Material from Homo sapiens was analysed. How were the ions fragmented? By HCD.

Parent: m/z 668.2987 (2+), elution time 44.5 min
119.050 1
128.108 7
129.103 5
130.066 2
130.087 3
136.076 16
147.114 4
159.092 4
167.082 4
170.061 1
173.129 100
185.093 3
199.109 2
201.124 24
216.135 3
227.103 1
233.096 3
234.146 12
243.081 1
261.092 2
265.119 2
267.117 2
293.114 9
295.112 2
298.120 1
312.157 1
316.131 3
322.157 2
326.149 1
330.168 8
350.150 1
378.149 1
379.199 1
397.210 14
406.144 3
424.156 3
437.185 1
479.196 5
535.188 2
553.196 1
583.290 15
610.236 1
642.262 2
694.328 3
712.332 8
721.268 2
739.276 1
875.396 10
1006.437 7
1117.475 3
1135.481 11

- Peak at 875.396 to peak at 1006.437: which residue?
  The spacing of 131.041 matches methionine (M), whose residue mass is 131.040.

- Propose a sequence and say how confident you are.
  1. SIEMYEWYSK - strong, 90%

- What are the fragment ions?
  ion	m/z
y1-18	129.103
y1-17	130.087
Y immonium	136.076
y1	147.114
W immonium	159.092
a2	173.129
b2	201.124
y2-18	216.135
internal-EM-28	233.096
y2	234.146
internal-EM-18	243.081
internal-EM	261.092
internal-YE-28	265.119
internal-MY-28	267.117
internal-YE	293.114
internal-MY	295.112
internal-EW-18	298.120
b3-18	312.157
internal-EW	316.131
internal-WY-28	322.157
b3	330.168
internal-WY	350.150
y3-18	379.199
y3	397.210
internal-EMY-18	406.144
internal-EMY	424.156
internal-WYS	437.185
internal-YEW	479.196
internal-EMYE	553.196
y4	583.290
internal-MYEW	610.236
internal-YEWY	642.262
y5-18	694.328
y5	712.332
y6	875.396
y7	1006.437
y8-18	1117.475
y8	1135.481